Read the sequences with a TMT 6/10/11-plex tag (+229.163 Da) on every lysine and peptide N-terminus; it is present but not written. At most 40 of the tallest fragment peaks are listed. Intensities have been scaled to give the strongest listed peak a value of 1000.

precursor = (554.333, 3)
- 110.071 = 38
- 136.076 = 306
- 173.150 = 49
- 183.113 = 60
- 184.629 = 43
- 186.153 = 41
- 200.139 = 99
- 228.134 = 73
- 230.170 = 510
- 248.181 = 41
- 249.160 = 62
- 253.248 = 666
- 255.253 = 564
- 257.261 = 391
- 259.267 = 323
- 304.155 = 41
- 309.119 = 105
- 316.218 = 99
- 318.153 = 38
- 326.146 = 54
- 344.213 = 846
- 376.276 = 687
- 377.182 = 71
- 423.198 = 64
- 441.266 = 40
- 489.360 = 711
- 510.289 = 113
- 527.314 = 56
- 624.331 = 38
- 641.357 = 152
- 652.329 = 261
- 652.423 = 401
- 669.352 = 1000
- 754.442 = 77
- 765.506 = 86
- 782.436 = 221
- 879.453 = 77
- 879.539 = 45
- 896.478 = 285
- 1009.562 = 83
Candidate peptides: {"NPNNLNLYLK": "99%"}
Modified residues: only the fixed ones
Formula: C70[13C]8H127N17[15N]2O20
Theoretical neutral mass: 1659.9714 Da
Backbone bonds with an ion: 8 of 9
Source protein: Hsp70-Hsp90 organizing protein 2 (KIW84_025240, A0A9D4YIN8)
Location: 170-179
Organism: Pisum sativum
Precursor neutral mass: 1659.977 Da
Order taken from the database: none
Peak assignments:
m/z 136.076: imm(Y)
m/z 200.139: int. NL-CO
m/z 228.134: int. NL
m/z 230.170: tag ion
m/z 316.218: a1
m/z 326.146: int. PNN
m/z 344.213: b1
m/z 376.276: y1
m/z 441.266: b2
m/z 489.360: y2
m/z 527.314: a3
m/z 641.357: a4
m/z 652.329: b4-NH3
m/z 652.423: y3
m/z 669.352: b4
m/z 754.442: a5
m/z 765.506: y4
m/z 782.436: b5
m/z 879.453: b6-NH3
m/z 896.478: b6
m/z 1009.562: b7

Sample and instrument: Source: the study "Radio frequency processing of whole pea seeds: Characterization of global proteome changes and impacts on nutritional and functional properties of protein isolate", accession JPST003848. Organism: Lathyrus oleraceus subsp. oleraceus. Sample details: material: seed protein isolate. For digestion, trypsin was used. Instrument | Q Exactive.